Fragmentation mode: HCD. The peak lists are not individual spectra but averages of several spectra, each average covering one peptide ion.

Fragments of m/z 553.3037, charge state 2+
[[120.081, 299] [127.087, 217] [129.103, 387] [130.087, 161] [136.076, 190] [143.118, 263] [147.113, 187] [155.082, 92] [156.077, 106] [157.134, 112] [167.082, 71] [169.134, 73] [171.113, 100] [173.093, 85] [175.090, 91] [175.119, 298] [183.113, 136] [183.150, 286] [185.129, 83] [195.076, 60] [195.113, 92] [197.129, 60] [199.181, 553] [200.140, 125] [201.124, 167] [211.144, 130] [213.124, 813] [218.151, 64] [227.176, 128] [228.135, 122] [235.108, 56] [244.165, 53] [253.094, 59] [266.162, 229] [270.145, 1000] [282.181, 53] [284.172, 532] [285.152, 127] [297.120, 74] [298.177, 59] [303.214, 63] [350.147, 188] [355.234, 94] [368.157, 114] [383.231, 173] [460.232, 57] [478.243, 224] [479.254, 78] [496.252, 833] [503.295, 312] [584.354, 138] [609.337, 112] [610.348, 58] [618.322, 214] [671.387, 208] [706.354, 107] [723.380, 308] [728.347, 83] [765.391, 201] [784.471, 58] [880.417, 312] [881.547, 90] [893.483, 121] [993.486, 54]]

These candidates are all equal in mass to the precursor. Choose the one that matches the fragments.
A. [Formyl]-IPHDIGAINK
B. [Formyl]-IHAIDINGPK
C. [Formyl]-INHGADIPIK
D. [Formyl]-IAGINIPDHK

D.

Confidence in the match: very strong, 99%
Assignments:
129.103 → y1-H2O+
130.087 → y1-NH3+
143.118 → internal GI-CO
147.113 → y1+
171.113 → internal GI
183.150 → internal IP-CO
185.129 → a2+
195.113 → b2-H2O+
200.140 → internal IN-CO
211.144 → internal IP
213.124 → b2+
228.135 → internal IN
253.094 → internal DH
266.162 → y2-H2O+
270.145 → b3+
284.172 → y2+
285.152 → internal GIN
350.147 → internal PDH
355.234 → a4+
383.231 → b4+
478.243 → y4-H2O+
479.254 → y4-H2O+ isotope
496.252 → y4+
609.337 → y5+
610.348 → y5+ isotope
706.354 → y6-NH3+
723.380 → y6+
893.483 → y8+